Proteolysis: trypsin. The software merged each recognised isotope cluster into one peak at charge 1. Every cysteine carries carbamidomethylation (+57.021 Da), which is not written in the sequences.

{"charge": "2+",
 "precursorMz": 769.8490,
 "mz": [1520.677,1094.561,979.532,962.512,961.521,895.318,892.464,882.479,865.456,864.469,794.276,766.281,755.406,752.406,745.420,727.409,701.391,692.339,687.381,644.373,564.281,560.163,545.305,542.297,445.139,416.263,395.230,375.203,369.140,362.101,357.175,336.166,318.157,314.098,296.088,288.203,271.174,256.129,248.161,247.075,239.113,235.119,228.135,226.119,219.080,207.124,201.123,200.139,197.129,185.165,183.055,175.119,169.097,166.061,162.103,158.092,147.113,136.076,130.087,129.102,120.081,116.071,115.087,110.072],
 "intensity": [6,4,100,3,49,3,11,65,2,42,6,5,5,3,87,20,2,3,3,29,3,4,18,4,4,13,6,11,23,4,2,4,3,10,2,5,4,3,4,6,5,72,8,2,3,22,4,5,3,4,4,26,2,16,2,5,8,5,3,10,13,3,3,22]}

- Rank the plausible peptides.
  [Gln->pyro-Glu]-QSDMDPHTVEQLR
Probability correct: 99%

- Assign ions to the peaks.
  [(175.119, "y1 +R"), (288.203, "y2 +L"), (416.263, "y3 +Q"), (545.305, "y4 +E"), (644.373, "y5 +V"), (745.420, "y6 +T"), (882.479, "y7 +H"), (979.532, "y8 +P"), (1094.561, "y9 +D"), (314.098, "b3 +[Gln->pyro-Glu]-QSD"), (445.139, "b4 +M"), (560.163, "b5 +D"), (794.276, "b7 +PH"), (895.318, "b8 +T"), (158.092, "y1-NH3"), (271.174, "y2-NH3"), (727.409, "y6-H2O"), (864.469, "y7-H2O"), (865.456, "y7-NH3"), (961.521, "y8-H2O"), (962.512, "y8-NH3"), (296.088, "b3-H2O"), (766.281, "a7"), (201.123, "int TV"), (207.124, "int PH-CO"), (219.080, "int DM-CO"), (235.119, "int PH"), (239.113, "int HT"), (247.075, "int DM"), (318.157, "int PHT-H2O"), (336.166, "int PHT"), (357.175, "int VEQ"), (362.101, "int DMD"), (564.281, "int PHTVE"), (692.339, "int PHTVEQ"), (110.072, "imm. H")]

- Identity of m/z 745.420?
  At m/z 745.420: y6, corresponding to the last 6 residues (TVEQLR), charge 1+.

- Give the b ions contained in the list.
  b3, b4, b5, b7 and b8.

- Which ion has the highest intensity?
  m/z 979.532, ion y8, the last 8 residues (PHTVEQLR), charge 1+.

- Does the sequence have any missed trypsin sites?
  No site was missed.